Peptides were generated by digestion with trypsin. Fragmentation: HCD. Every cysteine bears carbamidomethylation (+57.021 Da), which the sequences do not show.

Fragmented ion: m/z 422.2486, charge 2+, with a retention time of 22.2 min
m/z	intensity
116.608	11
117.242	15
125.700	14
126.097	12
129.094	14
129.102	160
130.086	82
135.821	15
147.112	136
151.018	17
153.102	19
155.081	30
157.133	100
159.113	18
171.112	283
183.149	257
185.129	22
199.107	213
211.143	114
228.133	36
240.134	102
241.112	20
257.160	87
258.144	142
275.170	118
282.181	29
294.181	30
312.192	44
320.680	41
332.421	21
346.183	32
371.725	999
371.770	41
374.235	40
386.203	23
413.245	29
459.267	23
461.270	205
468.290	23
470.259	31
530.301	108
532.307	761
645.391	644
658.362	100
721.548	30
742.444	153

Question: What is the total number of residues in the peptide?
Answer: Number of residues: 8.

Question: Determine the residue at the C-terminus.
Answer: K, that is, lysine.

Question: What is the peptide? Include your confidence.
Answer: {"TPLASVQK": "99%"}

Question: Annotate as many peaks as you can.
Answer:
y1-H2O	129.102
y1-NH3	130.086
y1	147.112
internal LA-CO	157.133
a2	171.112
internal PL-CO	183.149
internal LA	185.129
b2	199.107
internal PL	211.143
internal VQ	228.133
y2-H2O	257.160
y2-NH3	258.144
y2	275.170
internal PLA	282.181
b3-H2O	294.181
b3	312.192
y7++	371.725
y3	374.235
internal ASVQ	386.203
precursor-H2O++	413.245
y4	461.270
b5	470.259
y5	532.307
y6	645.391
y7	742.444

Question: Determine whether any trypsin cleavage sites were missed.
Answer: Zero.

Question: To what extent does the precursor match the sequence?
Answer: The calculated m/z equals 422.2504; accordingly, the error equals -4.2 ppm.

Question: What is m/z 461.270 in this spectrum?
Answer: The peak at m/z 461.270 is y4: the last 4 residues (SVQK), charge 1+.